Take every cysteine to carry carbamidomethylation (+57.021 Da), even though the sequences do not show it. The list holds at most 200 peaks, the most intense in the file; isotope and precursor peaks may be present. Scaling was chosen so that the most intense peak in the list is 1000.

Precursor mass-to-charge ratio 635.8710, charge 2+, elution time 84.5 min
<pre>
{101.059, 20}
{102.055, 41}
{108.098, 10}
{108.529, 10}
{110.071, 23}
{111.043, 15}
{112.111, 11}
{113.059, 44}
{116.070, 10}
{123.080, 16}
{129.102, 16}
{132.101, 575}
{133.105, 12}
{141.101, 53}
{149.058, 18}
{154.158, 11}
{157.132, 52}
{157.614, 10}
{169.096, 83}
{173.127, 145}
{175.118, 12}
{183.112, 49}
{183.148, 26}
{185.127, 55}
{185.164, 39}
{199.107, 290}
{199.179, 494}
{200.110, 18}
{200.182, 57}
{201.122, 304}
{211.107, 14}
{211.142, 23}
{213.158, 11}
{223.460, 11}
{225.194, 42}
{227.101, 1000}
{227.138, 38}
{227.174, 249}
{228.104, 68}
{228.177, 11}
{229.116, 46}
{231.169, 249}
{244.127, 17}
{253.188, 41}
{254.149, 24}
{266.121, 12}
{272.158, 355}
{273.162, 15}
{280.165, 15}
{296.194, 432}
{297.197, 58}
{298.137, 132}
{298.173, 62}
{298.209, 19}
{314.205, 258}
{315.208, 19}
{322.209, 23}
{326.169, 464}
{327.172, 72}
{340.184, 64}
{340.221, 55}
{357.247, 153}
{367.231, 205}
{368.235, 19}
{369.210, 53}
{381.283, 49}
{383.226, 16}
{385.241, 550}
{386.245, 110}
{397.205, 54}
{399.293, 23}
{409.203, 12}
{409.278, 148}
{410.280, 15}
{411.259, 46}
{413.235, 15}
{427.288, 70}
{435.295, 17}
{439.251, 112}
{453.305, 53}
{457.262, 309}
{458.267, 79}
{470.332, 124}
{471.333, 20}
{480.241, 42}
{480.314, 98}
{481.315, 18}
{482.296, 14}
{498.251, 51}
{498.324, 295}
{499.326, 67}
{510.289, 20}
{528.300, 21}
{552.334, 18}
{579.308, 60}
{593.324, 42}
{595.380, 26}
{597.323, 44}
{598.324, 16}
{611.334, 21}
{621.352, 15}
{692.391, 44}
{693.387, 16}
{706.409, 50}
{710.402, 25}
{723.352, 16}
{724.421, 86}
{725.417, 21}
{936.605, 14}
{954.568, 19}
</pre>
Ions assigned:
175.118  y1
201.122  b2
272.158  b3
385.241  b4
498.324  b5
183.112  b2-H2O
254.149  b3-H2O
367.231  b4-H2O
480.314  b5-H2O
173.127  a2
357.247  a4
470.332  a5
298.209  int LAL
102.055  immonium E
273.162  b3 iso1
368.235  b4-H2O iso1
386.245  b4 iso1
471.333  a5 iso1
481.315  b5-H2O iso1
499.326  b5 iso1
Candidate peptides: {"SLALLEDQLLR": "85%", "something else": "15%"}
Mods: none | Molecular formula: C56H99N15O18 | Error: -1.4 ppm | Bond coverage: 5 of 10 | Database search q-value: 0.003 | From protein: Ribosomal RNA large subunit methyltransferase G (rlmG, Q9K3L9) | Residues: 115-125

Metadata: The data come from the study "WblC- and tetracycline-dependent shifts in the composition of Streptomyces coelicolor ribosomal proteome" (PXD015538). The sample derives from Streptomyces coelicolor A3(2). Experimental condition: strain: A3(2); material: 70S ribosome fraction; genotype: wblC deletion mutant; treatment: tetracycline; dose: 0.25 µg/ml; time: 2 h. Proteins were cut into peptides with trypsin. Fragmentation: HCD; instrument: Q Exactive.